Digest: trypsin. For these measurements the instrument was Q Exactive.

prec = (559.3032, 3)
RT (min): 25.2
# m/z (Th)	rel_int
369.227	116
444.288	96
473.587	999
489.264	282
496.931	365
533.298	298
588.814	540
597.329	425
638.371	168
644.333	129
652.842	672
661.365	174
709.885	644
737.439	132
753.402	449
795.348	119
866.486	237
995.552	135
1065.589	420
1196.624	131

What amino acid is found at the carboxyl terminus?
G, glycine.

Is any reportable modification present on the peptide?
None to report.

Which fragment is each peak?
638.371 → y6
369.227 → y7++ +V
866.486 → y8 +E
1065.589 → y10 +AQ
533.298 → y10++
597.329 → y11++ +Q
661.365 → y12++ +Q
709.885 → y13++ +P
753.402 → y14++ +S
489.264 → y9-NH3++
588.814 → y11-NH3++
652.842 → y12-NH3++

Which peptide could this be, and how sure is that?
VASPQQAQEVHVAVRG [firm]

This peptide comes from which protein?
Triosephosphate isomerase, chloroplastic (TIM, Q9SKP6), residues 235 to 250.